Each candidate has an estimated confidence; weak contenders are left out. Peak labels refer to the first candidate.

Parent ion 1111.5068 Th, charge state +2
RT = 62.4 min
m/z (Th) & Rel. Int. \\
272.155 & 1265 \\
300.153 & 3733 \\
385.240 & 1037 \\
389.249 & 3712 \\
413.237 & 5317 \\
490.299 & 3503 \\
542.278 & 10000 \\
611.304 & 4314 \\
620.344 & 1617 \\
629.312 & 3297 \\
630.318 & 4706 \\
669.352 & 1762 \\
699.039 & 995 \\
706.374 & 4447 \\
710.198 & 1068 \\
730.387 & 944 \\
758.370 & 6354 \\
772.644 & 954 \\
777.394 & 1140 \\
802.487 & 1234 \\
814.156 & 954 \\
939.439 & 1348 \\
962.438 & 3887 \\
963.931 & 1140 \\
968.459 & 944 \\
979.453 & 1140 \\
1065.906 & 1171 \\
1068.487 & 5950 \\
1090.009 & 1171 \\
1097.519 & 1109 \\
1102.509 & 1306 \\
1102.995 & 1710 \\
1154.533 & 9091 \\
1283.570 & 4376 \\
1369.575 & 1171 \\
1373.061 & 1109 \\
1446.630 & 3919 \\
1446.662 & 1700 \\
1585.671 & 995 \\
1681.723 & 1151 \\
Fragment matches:
ion	m/z
y3	389.249
y4	490.299
y6	706.374
y8	968.459
y9	1097.519
y10	1154.533
y11	1283.570
y12	1446.630
b2	300.153
b3	413.237
b4	542.278
b5	629.312
b7	939.439
b8	1068.487
b11	1369.575
b5-H2O	611.304
b6-H2O	758.370
b13-H2O	1585.671
a3	385.240
parent-H2O 2+	1102.509
parent-NH3 2+	1102.995
Proposed peptides: {"[+57.0215]-IEIESFYEGEDFSETLTR": 0.75}
Measured neutral mass: 2220.999 Da

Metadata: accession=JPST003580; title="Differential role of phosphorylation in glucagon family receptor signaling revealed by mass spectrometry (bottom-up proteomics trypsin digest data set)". The biological material was derived from Homo sapiens. The study asks which C-terminal tail residues of glucagon-family class B1 GPCRs (GCGR, GIPR, GLP-1R) become phosphorylated after agonist stimulation. In this bottom-up dataset, HEK293-derived cells transiently expressing FLAG-tagged GCGR or GIPR were stimulated for 10 min with 1 µM native peptide agonist or DMSO vehicle. In a further GCGR experiment, cells were treated with a biotinylated agonist or antagonist and the receptor was enriched on streptavidin. Receptors were immunoprecipitated or enriched and digested with trypsin for phosphopeptide quantification. Experimental condition: strain: FreeStyle 293-F; material: cells; treatment: GIP (1-42); dose: 1 µM; time: 10 min. Cleavage enzyme: trypsin.